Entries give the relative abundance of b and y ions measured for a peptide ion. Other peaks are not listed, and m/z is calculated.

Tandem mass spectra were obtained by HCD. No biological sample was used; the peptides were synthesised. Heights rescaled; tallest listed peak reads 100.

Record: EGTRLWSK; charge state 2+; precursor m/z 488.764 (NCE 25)
147.11	73	y1
234.14	54	y2
372.20	7	b6^2
415.71	7	b7^2
420.22	17	y3
424.24	100	y7^2
444.22	7	b4
557.30	12	b5
689.41	7	y5
743.38	68	b6
830.42	56	b7

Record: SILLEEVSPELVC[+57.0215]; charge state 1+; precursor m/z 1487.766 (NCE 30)
179.05	17	y1
201.12	18	b2
278.12	16	y2
314.21	48	b3
391.20	15	y3
427.29	16	b4
556.33	22	b5
617.30	100	y5
685.38	31	b6
704.33	24	y6
784.45	14	b7
871.48	10	b8

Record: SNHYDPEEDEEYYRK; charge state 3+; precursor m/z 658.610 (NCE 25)
147.11	3	y1
202.08	9	b2
303.21	3	y2
315.17	7	y4^2
339.14	27	b3
357.65	3	b6^2
379.70	7	y5^2
422.17	6	b7^2
444.22	21	y6^2
466.28	15	y3
486.69	8	b8^2
501.73	17	y7^2
502.20	9	b4
544.20	11	b9^2
566.25	15	y8^2
608.72	9	b10^2
617.23	54	b5
629.34	37	y4
673.24	3	b11^2
679.30	100	y10^2
736.81	29	y11^2
758.38	29	y5
818.34	61	y12^2
843.33	22	b7
886.87	33	y13^2
914.36	8	b14^2
972.37	8	b8
1002.45	20	y7
1087.40	19	b9
1131.50	14	y8
1216.44	8	b10
1345.48	3	b11
1357.59	4	y10
1472.62	2	y11

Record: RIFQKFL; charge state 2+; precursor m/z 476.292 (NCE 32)
132.10	6	y1
270.19	13	b2
279.17	36	y2
337.21	4	b5^2
407.27	4	y3
410.75	64	b6^2
417.26	38	b3
545.32	71	b4
673.41	100	b5
820.48	6	b6